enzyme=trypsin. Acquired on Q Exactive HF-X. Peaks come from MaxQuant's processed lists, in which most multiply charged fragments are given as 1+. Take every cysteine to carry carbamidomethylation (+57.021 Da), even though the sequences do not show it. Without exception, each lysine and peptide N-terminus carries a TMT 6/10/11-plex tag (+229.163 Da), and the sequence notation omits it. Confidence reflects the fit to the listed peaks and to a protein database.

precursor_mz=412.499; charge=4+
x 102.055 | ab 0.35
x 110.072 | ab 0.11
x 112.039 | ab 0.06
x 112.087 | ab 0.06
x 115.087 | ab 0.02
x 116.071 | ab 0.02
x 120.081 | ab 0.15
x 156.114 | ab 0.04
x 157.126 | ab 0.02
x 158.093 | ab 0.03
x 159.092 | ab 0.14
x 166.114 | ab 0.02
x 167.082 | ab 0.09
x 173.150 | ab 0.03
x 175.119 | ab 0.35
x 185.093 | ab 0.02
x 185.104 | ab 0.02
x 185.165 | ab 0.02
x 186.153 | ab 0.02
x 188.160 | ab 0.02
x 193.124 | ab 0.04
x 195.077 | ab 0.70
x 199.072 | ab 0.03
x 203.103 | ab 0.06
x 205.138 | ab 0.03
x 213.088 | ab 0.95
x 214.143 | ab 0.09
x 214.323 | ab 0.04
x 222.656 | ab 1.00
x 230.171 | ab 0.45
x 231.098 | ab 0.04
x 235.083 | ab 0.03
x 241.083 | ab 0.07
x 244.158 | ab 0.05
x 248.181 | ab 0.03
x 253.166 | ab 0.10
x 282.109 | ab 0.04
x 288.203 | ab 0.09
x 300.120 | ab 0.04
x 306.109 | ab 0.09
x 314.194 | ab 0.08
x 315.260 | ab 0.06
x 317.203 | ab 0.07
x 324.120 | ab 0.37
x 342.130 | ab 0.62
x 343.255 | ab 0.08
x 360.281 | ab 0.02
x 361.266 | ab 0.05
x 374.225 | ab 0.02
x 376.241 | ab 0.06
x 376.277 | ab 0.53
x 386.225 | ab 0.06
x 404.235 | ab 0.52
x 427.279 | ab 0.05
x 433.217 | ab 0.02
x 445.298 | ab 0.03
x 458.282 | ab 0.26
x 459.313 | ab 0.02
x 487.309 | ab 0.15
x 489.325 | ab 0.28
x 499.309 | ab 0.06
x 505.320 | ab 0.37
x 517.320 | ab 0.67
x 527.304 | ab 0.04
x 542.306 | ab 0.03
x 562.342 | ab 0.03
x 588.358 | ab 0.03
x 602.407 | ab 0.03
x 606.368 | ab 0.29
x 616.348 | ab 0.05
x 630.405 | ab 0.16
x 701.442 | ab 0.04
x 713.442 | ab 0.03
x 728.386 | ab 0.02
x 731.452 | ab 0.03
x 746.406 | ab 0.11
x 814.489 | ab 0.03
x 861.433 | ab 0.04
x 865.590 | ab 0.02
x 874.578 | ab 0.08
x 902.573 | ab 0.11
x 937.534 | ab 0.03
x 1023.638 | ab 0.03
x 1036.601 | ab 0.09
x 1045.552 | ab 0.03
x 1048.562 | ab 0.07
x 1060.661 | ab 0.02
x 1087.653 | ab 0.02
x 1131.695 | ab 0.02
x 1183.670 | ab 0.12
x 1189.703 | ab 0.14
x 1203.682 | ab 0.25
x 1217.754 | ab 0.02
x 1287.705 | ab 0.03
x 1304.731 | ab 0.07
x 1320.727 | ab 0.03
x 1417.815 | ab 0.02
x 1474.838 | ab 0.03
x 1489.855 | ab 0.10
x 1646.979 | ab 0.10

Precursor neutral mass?
It comes to 1645.967 Da, via (m/z − 1.00728) × 4.

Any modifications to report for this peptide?
Yes. Reportable: deamidation on N2.

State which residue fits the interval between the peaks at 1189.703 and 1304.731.
The observed gap, 115.028, agrees with the residue mass of asparagine (N) with deamidation, 115.027.

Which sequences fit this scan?
LN(+0.98)SKWDLRR
ID confidence: high, 99%
Alternative assignments: n/a

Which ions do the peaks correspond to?
y1 = 175.119; y2^2 = 166.114; y3^2 = 222.656; y7 = 1189.703; y8 = 1304.731; b1 = 343.255; b2 = 458.282; b4 = 902.573; b6 = 1203.682; y1-17 = 158.093; y2-17 = 314.194; y3-17 = 427.279; y3-17^2 = 214.143; y4-17 = 542.306; y5-17 = 728.386; y8-17 = 1287.705; b3-18 = 527.304; a1 = 315.260; a3 = 517.320; a4 = 874.578; prec = 1646.979; int N(+0.98)SKW = 746.406; immonium R-17 = 112.087; immonium W = 159.092; intact tag = 230.171

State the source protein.
T-complex protein 1 subunit theta (CCT8, P50990), residues 315 to 323.

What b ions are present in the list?
b1, b2, b4 and b6.

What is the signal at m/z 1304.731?
The signal at m/z 1304.731 corresponds to y8, namely the last 8 residues (NSKWDLRR), charge 1+.

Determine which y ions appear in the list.
y1, y2, y3, y7 and y8.